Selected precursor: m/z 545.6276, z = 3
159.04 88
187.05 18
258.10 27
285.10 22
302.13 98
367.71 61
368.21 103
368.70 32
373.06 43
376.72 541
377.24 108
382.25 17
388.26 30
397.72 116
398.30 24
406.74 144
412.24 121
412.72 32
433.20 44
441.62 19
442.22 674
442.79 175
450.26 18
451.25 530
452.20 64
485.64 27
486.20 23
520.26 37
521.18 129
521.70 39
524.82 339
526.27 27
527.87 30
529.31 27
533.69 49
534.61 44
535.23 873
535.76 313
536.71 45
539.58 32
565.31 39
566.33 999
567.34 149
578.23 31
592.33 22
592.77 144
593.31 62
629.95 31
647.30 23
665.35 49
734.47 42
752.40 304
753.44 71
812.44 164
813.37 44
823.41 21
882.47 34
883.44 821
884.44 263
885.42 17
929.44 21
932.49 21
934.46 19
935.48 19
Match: (+304.21)-SGESFAWDK(+304.21) (prob. 0.99)
Mods: a TMTpro tag on the N-terminus and a TMTpro tag on K9; Calculated mass: 1633.8597 Da; Bond coverage: 6 of 8; Protein: Alpha-1,2-mannosidase (KY5_6162c, A0A291QH95); Protein positions: 1233-1241; Protein's organism: Streptomyces formicae
Peak identities: immonium W = 159.04 | y3++ = 376.72 | b5-H2O++ = 397.72 | b5++ = 406.74 | y4++ = 412.24 | b6++ = 442.22 | y1 = 451.25 | y1 isotope = 452.20 | b7-H2O++ = 526.27 | y6++ = 529.31 | b7++ = 535.23 | y2 = 566.33 | y2 isotope = 567.34 | b3 = 578.23 | b8++ = 592.77 | b4-H2O = 647.30 | b4 = 665.35 | y3-H2O = 734.47 | y3 = 752.40 | y3 isotope = 753.44 | b5 = 812.44 | b5 isotope = 813.37 | y4 = 823.41 | b6 = 883.44 | b6 isotope = 884.44

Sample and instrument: Sample: Streptomyces formicae. The protease used was trypsin. Note that the data were acquired on Orbitrap Eclipse with CID fragmentation. MS2 resolution: low (0.5 m/z tolerance).